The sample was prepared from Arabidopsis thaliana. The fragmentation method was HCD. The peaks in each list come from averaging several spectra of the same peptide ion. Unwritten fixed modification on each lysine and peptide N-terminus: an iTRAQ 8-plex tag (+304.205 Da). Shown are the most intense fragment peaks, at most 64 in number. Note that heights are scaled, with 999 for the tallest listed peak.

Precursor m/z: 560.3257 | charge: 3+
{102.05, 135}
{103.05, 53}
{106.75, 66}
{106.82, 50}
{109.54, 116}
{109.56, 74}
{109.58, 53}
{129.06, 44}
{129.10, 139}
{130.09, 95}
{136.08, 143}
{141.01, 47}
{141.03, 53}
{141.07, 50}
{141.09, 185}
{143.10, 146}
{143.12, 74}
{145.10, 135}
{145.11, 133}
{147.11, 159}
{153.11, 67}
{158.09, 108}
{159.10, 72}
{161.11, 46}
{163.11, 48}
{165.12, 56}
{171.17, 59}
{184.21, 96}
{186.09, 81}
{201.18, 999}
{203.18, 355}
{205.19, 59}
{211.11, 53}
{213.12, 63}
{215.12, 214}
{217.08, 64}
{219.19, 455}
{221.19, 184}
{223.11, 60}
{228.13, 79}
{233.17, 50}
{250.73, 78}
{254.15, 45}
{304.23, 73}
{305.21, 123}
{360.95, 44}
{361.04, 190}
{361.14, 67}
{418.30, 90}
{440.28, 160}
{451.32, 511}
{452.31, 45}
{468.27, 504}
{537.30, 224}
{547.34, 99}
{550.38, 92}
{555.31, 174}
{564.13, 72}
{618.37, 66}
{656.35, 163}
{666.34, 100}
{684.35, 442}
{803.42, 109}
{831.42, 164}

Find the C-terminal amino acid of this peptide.
Lysine (K).

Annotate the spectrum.
451.32 y1
468.27 b1
684.35 b3
537.30 b2-H2O
555.31 b2
831.42 b4
656.35 a3
440.28 a1
136.08 immonium Y
102.05 immonium E
305.21 intact tag
803.42 a4
666.34 b3-H2O
550.38 y2
452.31 y1 isotope

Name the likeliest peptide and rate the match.
YSEFLNAVK
Probability correct: 99%
Other contenders: none close

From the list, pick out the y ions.
y1 and y2.